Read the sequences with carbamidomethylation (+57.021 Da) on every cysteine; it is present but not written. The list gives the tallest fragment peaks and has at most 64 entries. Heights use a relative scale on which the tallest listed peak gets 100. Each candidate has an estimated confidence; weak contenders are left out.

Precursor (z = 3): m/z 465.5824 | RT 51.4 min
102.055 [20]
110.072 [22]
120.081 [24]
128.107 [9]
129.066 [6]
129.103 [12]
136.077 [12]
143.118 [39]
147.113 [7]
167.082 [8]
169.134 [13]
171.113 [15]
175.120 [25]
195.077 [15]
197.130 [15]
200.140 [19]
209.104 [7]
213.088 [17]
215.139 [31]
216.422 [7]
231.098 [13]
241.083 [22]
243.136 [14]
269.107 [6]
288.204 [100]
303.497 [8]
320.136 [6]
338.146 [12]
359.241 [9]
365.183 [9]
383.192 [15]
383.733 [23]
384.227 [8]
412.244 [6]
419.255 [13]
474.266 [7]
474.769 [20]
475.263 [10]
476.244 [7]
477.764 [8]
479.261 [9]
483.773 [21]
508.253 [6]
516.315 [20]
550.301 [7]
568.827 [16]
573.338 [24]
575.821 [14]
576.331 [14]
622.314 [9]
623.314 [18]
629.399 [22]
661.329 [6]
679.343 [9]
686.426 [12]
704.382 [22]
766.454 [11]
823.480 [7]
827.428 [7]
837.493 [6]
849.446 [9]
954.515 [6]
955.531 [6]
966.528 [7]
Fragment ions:
mz,ion
102.055,a1
110.072,Imm-H
175.120,y1
231.098,a2
241.083,b2-18
288.204,y2
320.136,internal-EAH-18
338.146,internal-EAH
383.733,y6^2+
419.255,y7^2+
474.769,y8-18^2+
475.263,y8-17^2+
479.261,internal-HILD
483.773,y8^2+
516.315,y4
568.827,y10^2+
629.399,y5
766.454,y6
837.493,y7
Top candidate: EEGIEAHILDLR
Estimated confidence: 99%
Runners-up: none close
Mass error: +3.7 ppm
Intensity explained: 42%
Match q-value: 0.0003
Protein: Alpha-ketoacid dehydrogenase subunit beta (KB449_10445, A0ABT6THG0)
Position in protein: 227-238
Measured neutral mass: 1393.725 Da
Residues the ladder does not order: G3-I4, L9-D10

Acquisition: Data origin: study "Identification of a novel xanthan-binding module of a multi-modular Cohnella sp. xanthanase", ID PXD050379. Organism: Cohnella sp. Experimental condition: strain: 56 VKM B-36720; genome: JAZDQE000000000; material: culture supernatant (secretome); extract: in-gel tryptic digest. Digestion: trypsin. Acquisition details: instrument Q Exactive HF, fragmentation HCD.